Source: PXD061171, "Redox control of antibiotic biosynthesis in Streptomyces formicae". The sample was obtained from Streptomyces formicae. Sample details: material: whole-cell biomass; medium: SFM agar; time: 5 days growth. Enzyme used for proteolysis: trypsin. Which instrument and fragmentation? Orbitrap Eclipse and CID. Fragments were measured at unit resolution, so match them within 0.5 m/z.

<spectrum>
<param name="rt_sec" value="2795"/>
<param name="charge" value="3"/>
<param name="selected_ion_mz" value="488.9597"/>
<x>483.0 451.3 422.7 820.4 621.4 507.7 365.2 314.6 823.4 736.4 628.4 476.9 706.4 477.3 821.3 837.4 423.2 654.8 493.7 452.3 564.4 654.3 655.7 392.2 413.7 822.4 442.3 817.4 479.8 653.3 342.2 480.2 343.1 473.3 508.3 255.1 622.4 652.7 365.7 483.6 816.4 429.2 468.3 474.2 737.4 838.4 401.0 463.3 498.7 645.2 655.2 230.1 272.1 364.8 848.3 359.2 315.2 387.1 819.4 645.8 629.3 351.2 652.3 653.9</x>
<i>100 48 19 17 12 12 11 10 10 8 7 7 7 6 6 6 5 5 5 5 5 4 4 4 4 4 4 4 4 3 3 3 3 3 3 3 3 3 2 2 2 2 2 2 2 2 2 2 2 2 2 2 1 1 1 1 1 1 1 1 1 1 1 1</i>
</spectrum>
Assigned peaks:
314.6: b3++
365.2: b4++
392.2: b1
422.7: b5++
451.3: y1
452.3: y1 iso1
473.3: b2-H2O
483.0: parent-H2O+++
507.7: b7++
564.4: y2
621.4: y3
622.4: y3 iso1
628.4: b3
629.3: b3 iso1
736.4: y4
737.4: y4 iso1
820.4: y5-NH3
821.3: y5-NH3 iso1
837.4: y5
838.4: y5 iso1
ID: (tmtpro)-SVHTDGLK(tmtpro) (confident, 99%)
Elemental formula: C52[13C]14H111N13[15N]4O19 | Cleavages seen: 6 of 7 | Protein: Probable M18 family aminopeptidase 2 (apeB, A0A291QBS8) | Position in protein: 162-169 | Organism: Streptomyces formicae